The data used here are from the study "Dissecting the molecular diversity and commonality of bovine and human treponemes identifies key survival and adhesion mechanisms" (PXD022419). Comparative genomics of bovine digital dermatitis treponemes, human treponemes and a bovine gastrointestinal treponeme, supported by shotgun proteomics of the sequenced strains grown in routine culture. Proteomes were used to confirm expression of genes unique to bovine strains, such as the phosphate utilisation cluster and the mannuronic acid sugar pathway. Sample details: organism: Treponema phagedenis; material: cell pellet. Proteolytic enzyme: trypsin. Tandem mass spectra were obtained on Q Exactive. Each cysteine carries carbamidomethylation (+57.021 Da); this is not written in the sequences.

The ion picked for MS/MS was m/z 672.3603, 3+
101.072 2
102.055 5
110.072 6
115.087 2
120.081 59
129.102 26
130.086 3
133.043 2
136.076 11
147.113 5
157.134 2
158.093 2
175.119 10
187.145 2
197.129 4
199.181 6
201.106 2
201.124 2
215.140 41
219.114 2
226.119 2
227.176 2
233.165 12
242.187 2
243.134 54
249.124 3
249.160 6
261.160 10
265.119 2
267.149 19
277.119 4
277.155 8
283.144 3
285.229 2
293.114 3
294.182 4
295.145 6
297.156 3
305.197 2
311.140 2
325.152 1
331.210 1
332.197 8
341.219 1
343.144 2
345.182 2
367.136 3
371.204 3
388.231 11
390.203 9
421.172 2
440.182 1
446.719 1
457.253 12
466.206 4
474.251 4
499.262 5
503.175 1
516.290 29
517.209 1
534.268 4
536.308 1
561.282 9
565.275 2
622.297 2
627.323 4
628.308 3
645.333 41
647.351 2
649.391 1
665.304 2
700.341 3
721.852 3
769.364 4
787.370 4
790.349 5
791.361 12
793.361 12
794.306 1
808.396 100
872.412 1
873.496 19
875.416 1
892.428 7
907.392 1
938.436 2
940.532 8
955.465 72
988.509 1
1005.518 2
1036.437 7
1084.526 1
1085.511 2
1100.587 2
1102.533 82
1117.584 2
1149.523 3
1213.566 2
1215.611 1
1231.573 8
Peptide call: LFALKPMNCPGHIEIFK - 90%
Molecular formula: C94H147N23O22S2; Calculated mass: 2014.0532 Da; Mass error: +2.9 ppm; Intensity explained: 18%; Protein: Threonine--tRNA ligase (thrS, A0A0B7GZ01); Position in protein: 266-282
Fragment annotation: 102.06 [Imm-E], 110.07 [Imm-H], 120.08 [Imm-F], 129.10 [y1-H2O], 130.09 [y1-NH3], 133.04 [Imm-C(cam)], 147.11 [y1], 233.17 [a2], 261.16 [b2], 277.16 [y2-NH3], 294.18 [y2], 332.20 [b3], 536.31 [y4], 649.39 [y5], 721.85 [y12^2], 940.53 [y8]
Probably mixed in: LEFFYEQGGVR (2+, m/z 672.83): 175.12 [y1], 243.13 [b2], 331.21 [y3], 388.23 [y4], 390.20 [b3], 516.29 [y5], 645.33 [y6], 808.40 [y7], 955.47 [y8], 1102.53 [y9], 1231.57 [y10]